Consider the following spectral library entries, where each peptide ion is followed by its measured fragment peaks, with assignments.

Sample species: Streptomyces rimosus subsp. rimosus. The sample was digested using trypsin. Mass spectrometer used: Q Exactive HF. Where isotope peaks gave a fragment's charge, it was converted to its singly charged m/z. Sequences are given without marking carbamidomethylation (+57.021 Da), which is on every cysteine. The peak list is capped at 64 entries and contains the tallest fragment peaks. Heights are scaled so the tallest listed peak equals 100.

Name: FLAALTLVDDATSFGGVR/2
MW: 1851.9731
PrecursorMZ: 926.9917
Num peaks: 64
136.076 18
159.091 8
175.120 26 y_1
185.129 8 internal LA
197.129 9 internal LT-H2O
199.144 7
201.123 7
211.144 10
212.103 7
215.140 13 internal LT
233.166 26 a_2
243.134 8
256.166 16 internal LAA
261.127 10
261.158 44 b_2
268.166 7 internal ALT-H2O
286.175 12 internal ALT
314.169 6
332.197 48 b_3
339.203 8
358.165 8
375.241 9 a_4
388.231 9 y_4
403.235 24 b_4
471.303 6
486.275 13
528.323 8
535.301 8 y_5
551.253 6
599.357 23 b_6-H2O
622.337 12 y_6
634.806 7
654.346 7
664.344 7
697.441 13
698.440 55
723.380 14 y_7
753.365 12
758.416 9
779.371 10
794.418 43 y_8
878.439 24
909.442 27 y_9
932.479 18
983.433 7
991.517 7
1008.535 8
1024.472 75 y_10
1045.563 14
1096.532 7
1123.541 96 y_11
1169.537 21
1201.703 7
1236.625 59 y_12
1264.663 8
1268.614 22
1314.774 8
1337.676 100 y_13
1427.866 8
1450.757 30 y_14
1521.785 14 y_15
1558.906 19
1592.837 8 y_16
1593.820 6
Est. probability: 0.99

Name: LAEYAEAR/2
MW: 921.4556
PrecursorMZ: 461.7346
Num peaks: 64
70.066 39
72.082 21
74.061 7
84.045 7 immonium E-H2O
84.082 24
86.097 100 immonium L/I
87.056 3
101.071 6
102.056 10 immonium E
110.072 22
112.087 8 immonium R-NH3
113.071 3
115.087 5
116.071 4
120.081 33
129.103 29
130.086 6
136.076 10 immonium Y
141.066 3
147.113 15
154.098 4
155.082 4
157.097 5
157.134 28 a_2
158.093 10 y_1-NH3
159.077 4
173.092 3 internal AE-CO
175.120 48 y_1
182.093 8
185.093 3
185.129 22 b_2
185.165 5
191.093 6
201.087 6 internal AE
201.124 4
213.088 4
215.139 4
217.099 3
218.151 11
219.080 4
229.131 3 y_2-NH3
230.133 3
232.141 3
234.145 5
246.157 19 y_2
247.109 4
249.099 29
259.144 7
265.121 4
274.188 6
305.160 4
320.173 3
322.188 5
348.167 19
359.029 4
375.198 3 y_3
429.255 4
444.220 3
446.241 10 y_4
553.347 4
609.301 24 y_5
720.328 4 y_6-H2O
738.340 29 y_6
809.380 17 y_7
Est. probability: 0.99

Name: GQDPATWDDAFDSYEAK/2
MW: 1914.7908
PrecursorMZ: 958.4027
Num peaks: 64
136.076 10 immonium Y
141.103 18 internal PA-CO
147.113 16 y_1
159.092 7 immonium W
169.061 16 b_2-NH3
169.098 32 internal PA
175.120 6
185.093 8 internal DP-CO
186.088 32 b_2
200.140 5 y_2-H2O
212.104 6
213.087 14 internal DP
218.151 32 y_2
227.067 6
244.093 5 internal QD
252.135 14 internal PAT-H2O
260.140 6 internal TW-CO
266.078 7
266.113 6
270.145 32 internal PAT
272.125 7
284.087 25 b_3-NH3
284.124 22 internal DPA
288.135 8 internal TW
301.115 32 b_3
327.130 6
329.183 12 y_3-H2O
347.194 13 y_3
357.175 6
367.162 14
370.181 19
374.241 29
381.141 9 b_4-NH3
385.173 13 internal DPAT
398.168 6 b_4
402.162 10
428.229 5
456.229 5
469.194 7
470.257 8
489.268 35
510.257 17 y_4
552.244 7 b_6-H2O
553.240 13
570.253 37 b_6
589.340 6
597.290 46 y_5
686.279 7 internal PATWDD
712.312 31 y_6
739.311 5 b_7-NH3
756.330 12 b_7
859.383 30 y_7
930.420 40 y_8
940.510 8
1019.409 8
1045.449 48 y_9
1160.477 93 y_10
1346.557 100 y_11
1447.605 78 y_12
1518.642 30 y_13
1597.685 30 y_14-H2O
1615.695 79 y_14
1617.685 7
1730.720 11 y_15
Est. probability: 0.99

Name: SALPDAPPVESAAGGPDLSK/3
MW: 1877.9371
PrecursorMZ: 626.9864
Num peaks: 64
131.082 19 a_2
136.076 9
147.113 8 y_1
159.077 39 b_2
159.090 6
169.098 6 internal AP
175.119 11
199.071 9
213.087 24 internal PD
226.119 5
227.140 12
227.175 5
234.145 15 y_2
270.108 11 internal GPD
272.161 18 b_3
284.124 20 internal PDA
294.182 15 internal PPV
298.213 6
327.129 9 internal GGPD
347.229 14 y_3
381.177 11 internal PDAP
398.164 5
412.219 7
423.226 25 internal PPVE
423.706 5
440.213 7
478.231 8 internal PDAPP
492.247 13
494.259 7
510.255 13 internal PPVES
527.275 6
549.306 6
554.305 13
555.278 17 b_6
559.310 20 y_5
563.282 6
577.299 26 internal PDAPPV
581.288 7
591.311 5
616.332 29 y_6
651.331 17
673.353 100 y_7
706.342 21
732.347 6
744.389 70 y_8
775.364 35
793.373 9
815.425 19 y_9
844.451 10
846.407 5
848.452 6 b_9
864.405 7
874.466 5
892.495 8
902.457 28 y_10
937.470 7
974.483 7
978.459 8
1013.492 5 y_11-H2O
1031.501 20 y_11
1227.622 26 y_13
1235.622 8
1306.668 12 y_14-H2O
1324.675 71 y_14
Est. probability: 0.99

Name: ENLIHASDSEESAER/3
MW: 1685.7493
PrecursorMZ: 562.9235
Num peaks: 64
120.081 1
129.103 2
130.086 1
147.113 3
157.134 1
158.093 3 y_1-NH3
175.119 24 y_1
181.061 1
185.128 1
191.087 2
195.088 2
199.071 2
205.098 2
209.104 2
212.103 2
217.082 1
223.156 2
226.083 2 b_2-H2O
230.114 3
244.093 2 b_2
251.150 3
262.152 43
271.177 5
276.135 9
283.177 3
287.135 1 y_2-NH3
304.161 3 y_2
311.172 3
329.183 2 a_3
339.167 2 b_3-H2O
342.215 4
357.177 1 b_3
361.227 1
375.199 5 y_3
389.221 1
411.162 3 internal HASD
462.232 17 y_4
498.309 1
499.301 9
528.250 1
544.297 2
546.308 5
573.265 4 y_5-H2O
589.312 4 b_5-H2O
591.274 15 y_5
627.323 3
660.346 3 b_6-H2O
698.359 8
702.305 2 y_6-H2O
720.316 3 y_6
797.427 8
807.350 3 y_7
862.406 6 b_8-H2O
873.448 2
930.503 1
931.426 4
949.442 3 b_9-H2O
1009.413 3 y_9
1078.482 2 b_10-H2O
1080.448 3 y_10
1089.556 4
1123.600 100
1199.494 1 y_11-H2O
1217.503 4 y_11
Est. probability: 0.99